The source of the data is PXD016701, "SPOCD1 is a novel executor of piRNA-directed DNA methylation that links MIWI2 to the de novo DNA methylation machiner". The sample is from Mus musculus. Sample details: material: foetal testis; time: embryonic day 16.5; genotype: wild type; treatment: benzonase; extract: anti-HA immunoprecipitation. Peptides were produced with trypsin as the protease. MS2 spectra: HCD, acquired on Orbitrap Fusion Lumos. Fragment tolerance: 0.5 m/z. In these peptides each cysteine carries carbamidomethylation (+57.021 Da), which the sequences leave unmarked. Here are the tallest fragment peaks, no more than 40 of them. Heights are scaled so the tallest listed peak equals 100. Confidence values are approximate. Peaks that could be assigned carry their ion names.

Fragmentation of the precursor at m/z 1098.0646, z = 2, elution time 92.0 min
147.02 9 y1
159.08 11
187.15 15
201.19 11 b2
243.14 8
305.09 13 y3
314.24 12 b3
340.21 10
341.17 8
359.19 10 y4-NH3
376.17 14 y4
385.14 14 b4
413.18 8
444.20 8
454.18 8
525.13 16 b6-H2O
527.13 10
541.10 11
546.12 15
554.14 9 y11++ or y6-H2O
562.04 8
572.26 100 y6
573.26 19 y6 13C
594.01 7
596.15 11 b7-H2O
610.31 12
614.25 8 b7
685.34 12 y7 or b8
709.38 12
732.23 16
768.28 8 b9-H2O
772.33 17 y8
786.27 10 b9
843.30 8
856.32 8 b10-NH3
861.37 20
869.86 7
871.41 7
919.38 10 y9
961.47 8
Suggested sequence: AELAASAATSNTTSFSIPVAASK
Match confidence: 0.99
Chemical formula: C94H155N25O35
Monoisotopic mass: 2194.1117 Da
Error: +1.3 ppm
Intensity explained: 59%
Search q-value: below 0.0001
Organism: Mus musculus
Observed mass: 2194.115 Da
Residues whose order the peaks leave open: A1-E2, A5-A7, A8-T9, S10-S14, S16-I17, P18-V19, A21-S22